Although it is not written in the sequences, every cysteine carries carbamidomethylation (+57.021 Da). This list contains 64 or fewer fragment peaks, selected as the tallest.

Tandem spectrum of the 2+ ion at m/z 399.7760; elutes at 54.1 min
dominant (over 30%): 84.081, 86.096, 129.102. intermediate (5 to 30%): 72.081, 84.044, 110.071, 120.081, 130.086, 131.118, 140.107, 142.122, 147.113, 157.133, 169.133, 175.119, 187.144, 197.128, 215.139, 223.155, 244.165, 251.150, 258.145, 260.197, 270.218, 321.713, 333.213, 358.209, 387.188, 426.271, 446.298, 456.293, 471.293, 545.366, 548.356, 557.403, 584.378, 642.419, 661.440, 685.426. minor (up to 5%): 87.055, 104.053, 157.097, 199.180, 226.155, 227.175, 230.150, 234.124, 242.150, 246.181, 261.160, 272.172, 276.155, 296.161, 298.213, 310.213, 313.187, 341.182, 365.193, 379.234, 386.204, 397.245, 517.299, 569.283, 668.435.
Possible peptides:
- QLALIIK (0.80)
- LAIQLLK (0.15)
Annotated peaks (first sequence): 84.044 Imm-Q-NH3, 84.081 Imm-K-NH3, 86.096 Imm-L/I, 129.102 y_1-H2O, 130.086 y_1-NH3, 147.113 y_1, 242.150 b_2, 260.197 y_2, 296.161 b_3-NH3, 298.213 int LAL, 313.187 b_3, 426.271 b_4, 557.403 y_5

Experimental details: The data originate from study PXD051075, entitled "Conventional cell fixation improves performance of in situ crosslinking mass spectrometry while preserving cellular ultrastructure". Organisms in this study: Escherichia coli and Homo sapiens. Conditions of this sample: strain: A549; material: cells; treatment: no fixation; dose: 1 mM labeling reagent; time: 30 min labeling; medium: Ham's F-12K with 10% FBS. The peptides come from proteins digested with trypsin. Which instrument and fragmentation? Orbitrap Eclipse and HCD.